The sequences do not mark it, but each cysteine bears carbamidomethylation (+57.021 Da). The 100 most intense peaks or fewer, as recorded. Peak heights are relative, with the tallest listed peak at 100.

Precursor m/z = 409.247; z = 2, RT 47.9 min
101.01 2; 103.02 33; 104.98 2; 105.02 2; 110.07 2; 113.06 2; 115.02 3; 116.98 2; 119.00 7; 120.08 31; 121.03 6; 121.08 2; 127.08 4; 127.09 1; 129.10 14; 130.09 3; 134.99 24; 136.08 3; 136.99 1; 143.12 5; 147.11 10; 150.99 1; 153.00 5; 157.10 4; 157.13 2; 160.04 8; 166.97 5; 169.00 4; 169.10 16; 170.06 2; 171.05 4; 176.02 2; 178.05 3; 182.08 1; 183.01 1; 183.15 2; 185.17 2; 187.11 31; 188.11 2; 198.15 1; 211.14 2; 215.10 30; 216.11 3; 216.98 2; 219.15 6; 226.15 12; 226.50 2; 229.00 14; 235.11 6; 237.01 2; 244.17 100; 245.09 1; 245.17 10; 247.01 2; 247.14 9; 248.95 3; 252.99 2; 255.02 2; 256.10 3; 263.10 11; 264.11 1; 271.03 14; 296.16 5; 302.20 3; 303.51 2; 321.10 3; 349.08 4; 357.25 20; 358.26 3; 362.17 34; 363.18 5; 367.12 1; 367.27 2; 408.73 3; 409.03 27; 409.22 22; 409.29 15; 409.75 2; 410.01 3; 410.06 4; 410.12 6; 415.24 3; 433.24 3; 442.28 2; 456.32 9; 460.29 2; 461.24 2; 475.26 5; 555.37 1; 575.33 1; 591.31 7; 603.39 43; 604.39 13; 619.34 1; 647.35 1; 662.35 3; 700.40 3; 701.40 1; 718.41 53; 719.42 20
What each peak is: 147.11 y_1 +K, 244.17 y_2 +P, 357.25 y_3 +I, 456.32 y_4 +V, 603.39 y_5 +F, 302.20 y_5++, 718.41 y_6 +D, 215.10 b_2 +VD, 362.17 b_3 +F, 461.24 b_4 +V, 129.10 y_1-H2O, 130.09 y_1-NH3, 226.15 y_2-H2O, 700.40 y_6-H2O, 187.11 a_2, 433.24 a_4, 183.15 int IP-CO, 211.14 int IP, 219.15 int FV-CO, 235.11 int DF-CO, 247.14 int FV, 263.10 int DF, 475.26 int DFVI, 120.08 Imm-F, 121.08 Imm-F isotope, 188.11 a_2 isotope, 216.11 b_2 isotope, 245.17 y_2 isotope, 264.11 int DF isotope, 358.26 y_3 isotope, 363.18 b_3 isotope, 604.39 y_5 isotope, 719.42 y_6 isotope
Top candidate: VDFVIPK (confident, 99%)
Intensity explained: 60%
Species: Homo sapiens
Precursor neutral mass: 816.479 Da
Order not fixed by the main ion series: none

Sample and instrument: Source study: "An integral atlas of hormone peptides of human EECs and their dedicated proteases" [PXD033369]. Sample from Homo sapiens. For digestion, trypsin was used. Instrument: Orbitrap Exploris 480.